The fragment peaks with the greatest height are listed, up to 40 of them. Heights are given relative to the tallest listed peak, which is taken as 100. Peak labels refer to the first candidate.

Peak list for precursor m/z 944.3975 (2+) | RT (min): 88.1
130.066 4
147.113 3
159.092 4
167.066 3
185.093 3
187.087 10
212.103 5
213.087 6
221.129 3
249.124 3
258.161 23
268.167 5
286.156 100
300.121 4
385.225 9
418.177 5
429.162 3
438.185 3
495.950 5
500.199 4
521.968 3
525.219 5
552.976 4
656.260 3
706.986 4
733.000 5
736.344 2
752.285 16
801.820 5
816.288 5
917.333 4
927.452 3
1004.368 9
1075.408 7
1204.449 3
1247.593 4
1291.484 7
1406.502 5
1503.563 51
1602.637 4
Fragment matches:
- y1+, 147.113
- immonium W, 159.092
- internal PD-CO, 185.093
- internal PD, 213.087
- a2+, 258.161
- b2+, 286.156
- internal PDS, 300.121
- b3+, 385.225
- internal PDSE, 429.162
- y3+, 438.185
- internal PDSEA, 500.199
- y4+, 525.219
- y5+, 656.260
- y13++, 752.285
- y14++, 801.820
- y6+, 816.288
- y7+, 917.333
- y8+, 1004.368
- y9+, 1075.408
- y10+, 1204.449
- y11+, 1291.484
- y12+, 1406.502
- y13+, 1503.563
- y14+, 1602.637
Potential peptides:
  VWVPDSEASTC[+57.0215]MSC[+57.0215]MK | confident, 99%
Mods: carbamidomethylation on C11 and carbamidomethylation on C14
Error: +7.1 ppm
Matched intensity: 81%
Cleavages seen: 13 of 15
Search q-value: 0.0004
Protein match: Pleckstrin homology domain-containing family F member 2 (NEMVEDRAFT_v1g229912, A7SCW3)
Protein positions: 150-165
Measured neutral mass: 1886.780 Da
Peptide ends: one end was not made by the enzyme

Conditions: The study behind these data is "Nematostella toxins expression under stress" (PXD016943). The specimen is from Nematostella vectensis. Experimental condition: material: whole polyps (3 females pooled); strain: North Carolina population; treatment: control (20 °C, normal conditions). Proteolysis was carried out with trypsin. Which instrument and fragmentation? Q Exactive and HCD.